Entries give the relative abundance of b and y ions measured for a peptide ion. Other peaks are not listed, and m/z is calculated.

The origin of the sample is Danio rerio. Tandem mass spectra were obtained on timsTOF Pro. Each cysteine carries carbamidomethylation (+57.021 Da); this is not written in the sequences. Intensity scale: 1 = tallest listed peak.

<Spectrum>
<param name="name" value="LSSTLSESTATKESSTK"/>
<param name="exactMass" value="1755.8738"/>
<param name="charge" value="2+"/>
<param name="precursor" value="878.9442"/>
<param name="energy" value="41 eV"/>
<x>389.203 422.225 502.287 551.267 679.362 718.362 780.410 805.394 851.447 952.495 1039.527 1168.569 1255.601 1368.685</x>
<RelativeIntensity>0.966 0.848 0.898 0.508 1.000 0.339 0.305 0.458 0.898 0.559 0.186 0.153 0.627 0.153</RelativeIntensity>
<label>"b4" "y4" "b5" "y5" "y6" "b7" "y7" "b8" "y8" "y9" "y10" "y11" "y12" "y13"</label>
</Spectrum>

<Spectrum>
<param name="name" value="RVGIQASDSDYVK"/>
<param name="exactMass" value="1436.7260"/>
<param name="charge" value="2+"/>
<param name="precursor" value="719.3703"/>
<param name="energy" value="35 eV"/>
<x>246.181 313.198 409.245 426.282 524.271 554.341 611.304 625.378 712.410 813.362 827.437 884.400 914.469 1012.458 1029.496 1182.564 1192.559 1291.628</x>
<RelativeIntensity>0.417 0.220 0.736 1.000 0.439 0.648 0.494 0.967 0.428 0.406 0.472 0.341 0.319 0.539 0.725 0.099 0.561 0.099</RelativeIntensity>
<label>"y2" "b3" "y3" "b4" "y4" "b5" "y5" "b6" "b7" "y7" "b8" "y8" "b9" "y9" "b10" "y11" "b11" "b12"</label>
</Spectrum>

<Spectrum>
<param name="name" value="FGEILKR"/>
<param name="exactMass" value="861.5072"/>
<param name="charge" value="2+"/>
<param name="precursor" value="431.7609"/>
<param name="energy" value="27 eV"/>
<x>303.214 334.140 416.298 447.224 529.382 658.425 688.403 715.446</x>
<RelativeIntensity>0.187 0.175 0.538 0.044 0.582 0.375 0.088 1.000</RelativeIntensity>
<label>"y2" "b3" "y3" "b4" "y4" "y5" "b6" "y6"</label>
</Spectrum>

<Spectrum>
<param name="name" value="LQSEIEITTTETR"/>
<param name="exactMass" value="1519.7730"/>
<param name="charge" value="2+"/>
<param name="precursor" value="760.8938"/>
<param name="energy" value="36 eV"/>
<x>242.150 276.167 329.182 405.209 458.225 506.257 571.309 607.305 700.351 708.352 813.435 821.436 914.483 950.479 1015.531 1063.563 1192.606 1279.638</x>
<RelativeIntensity>0.284 0.172 0.245 0.235 0.441 0.108 0.113 0.279 0.186 1.000 0.127 0.338 0.054 0.245 0.049 0.049 0.279 0.181</RelativeIntensity>
<label>"b2" "y2" "b3" "y3" "b4" "y4" "b5" "y5" "b6" "y6" "b7" "y7" "b8" "y8" "b9" "y9" "y10" "y11"</label>
</Spectrum>

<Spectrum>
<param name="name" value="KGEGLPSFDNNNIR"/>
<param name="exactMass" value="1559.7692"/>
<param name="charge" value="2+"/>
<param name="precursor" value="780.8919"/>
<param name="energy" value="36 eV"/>
<x>288.203 315.166 372.188 402.246 485.272 516.289 630.332 669.357 745.359 931.452 979.459 1076.512</x>
<RelativeIntensity>0.326 0.341 0.370 0.193 1.000 0.222 0.607 0.067 0.156 0.148 0.067 0.178</RelativeIntensity>
<label>"y2" "b3" "b4" "y3" "b5" "y4" "y5" "b7" "y6" "b9" "y8" "y9"</label>
</Spectrum>